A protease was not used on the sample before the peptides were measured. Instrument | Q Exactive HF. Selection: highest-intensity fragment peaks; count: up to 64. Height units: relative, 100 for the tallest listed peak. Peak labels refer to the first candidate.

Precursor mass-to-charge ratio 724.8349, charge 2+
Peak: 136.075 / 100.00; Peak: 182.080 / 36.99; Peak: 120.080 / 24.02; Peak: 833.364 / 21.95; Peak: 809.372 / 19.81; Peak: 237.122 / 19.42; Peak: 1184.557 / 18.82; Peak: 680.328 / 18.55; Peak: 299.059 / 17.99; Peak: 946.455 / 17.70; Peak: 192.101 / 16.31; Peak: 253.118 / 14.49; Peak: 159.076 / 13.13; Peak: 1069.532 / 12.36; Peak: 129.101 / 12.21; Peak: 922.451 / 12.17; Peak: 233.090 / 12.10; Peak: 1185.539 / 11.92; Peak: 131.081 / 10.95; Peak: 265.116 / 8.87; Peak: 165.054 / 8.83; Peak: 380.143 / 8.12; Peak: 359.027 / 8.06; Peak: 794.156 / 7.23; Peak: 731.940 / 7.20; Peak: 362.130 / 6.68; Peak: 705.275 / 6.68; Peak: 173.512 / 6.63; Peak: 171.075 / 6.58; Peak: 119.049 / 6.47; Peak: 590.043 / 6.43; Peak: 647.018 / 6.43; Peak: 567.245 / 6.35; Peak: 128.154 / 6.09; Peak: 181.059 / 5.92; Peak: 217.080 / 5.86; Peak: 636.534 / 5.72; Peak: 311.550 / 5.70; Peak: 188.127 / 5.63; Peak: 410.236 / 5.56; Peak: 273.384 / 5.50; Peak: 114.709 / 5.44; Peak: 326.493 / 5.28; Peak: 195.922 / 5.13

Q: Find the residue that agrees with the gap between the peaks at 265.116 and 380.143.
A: Measured gap 115.027 versus residue mass 115.027: a match to aspartate (D).

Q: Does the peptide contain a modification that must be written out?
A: Negative.

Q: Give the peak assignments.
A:
m/z 182.080: y1 +Y
m/z 567.245: y5
m/z 680.328: y6 +I
m/z 809.372: y7 +E
m/z 922.451: y8 +L
m/z 1069.532: y9 +F
m/z 1184.557: y10 +D
m/z 265.116: b2 +YT
m/z 380.143: b3 +D
m/z 362.130: b3-H2O
m/z 237.122: a2
m/z 217.080: internal TD
m/z 120.080: Imm-F
m/z 136.075: Imm-Y

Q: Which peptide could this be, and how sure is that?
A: {"YTDFLEIRDGGY": 0.99}

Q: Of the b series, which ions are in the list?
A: b2 and b3.

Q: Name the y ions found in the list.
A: y1, y5, y6, y7, y8, y9 and y10.